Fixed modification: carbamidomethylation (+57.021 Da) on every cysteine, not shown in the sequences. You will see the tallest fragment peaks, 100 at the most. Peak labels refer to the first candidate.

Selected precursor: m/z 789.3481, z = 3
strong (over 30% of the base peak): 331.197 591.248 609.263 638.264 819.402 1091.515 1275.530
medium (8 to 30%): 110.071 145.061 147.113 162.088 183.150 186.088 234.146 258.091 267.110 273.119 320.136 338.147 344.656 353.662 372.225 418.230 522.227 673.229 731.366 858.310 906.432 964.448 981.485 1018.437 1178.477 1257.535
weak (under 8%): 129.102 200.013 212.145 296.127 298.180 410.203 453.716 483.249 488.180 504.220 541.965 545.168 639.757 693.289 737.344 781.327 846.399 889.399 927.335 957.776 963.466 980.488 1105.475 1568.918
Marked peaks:
m/z 147.113: y1
m/z 234.146: y2
m/z 331.197: y3
m/z 418.230: y4
m/z 731.366: y7
m/z 846.399: y8
m/z 1018.437: y10
m/z 1178.477: y11
m/z 1275.530: y12
m/z 638.264: y12(2+)
m/z 267.110: b2
m/z 338.147: b3
m/z 522.227: b5
m/z 609.263: b6
m/z 353.662: b7(2+)
m/z 819.402: b8
m/z 410.203: b8(2+)
m/z 906.432: b9
m/z 453.716: b9(2+)
m/z 963.466: b10
m/z 1091.515: b11
m/z 129.102: y1-H2O
m/z 1257.535: y12-H2O
m/z 693.289: y13-H2O(2+)
m/z 320.136: b3-H2O
m/z 504.220: b5-H2O
m/z 591.248: b6-H2O
m/z 296.127: b6-H2O(2+)
m/z 344.656: b7-H2O(2+)
m/z 145.061: internal-SG
m/z 186.088: internal-GQ
m/z 258.091: internal-PC
m/z 273.119: internal-SGQ
m/z 545.168: internal-PCGDD
m/z 673.229: internal-PCGDDQ
m/z 110.071: imm. H
Interpretation: HEAPSSPLSGQPCGDDQNASPSK - weak; or HEAPSSPISGQPCGDDQNASPSK - weak
Measured neutral mass: 2365.022 Da

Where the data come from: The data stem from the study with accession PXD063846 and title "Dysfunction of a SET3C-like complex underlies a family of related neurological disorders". The origin of the sample is Mus musculus. Sample details: strain: Flp-In T-REx 293; material: cells; genotype: TBLR1 knockout; treatment: bait: wild-type TBLR1-mCherry. The proteins underwent trypsin digestion. Fragmented by HCD.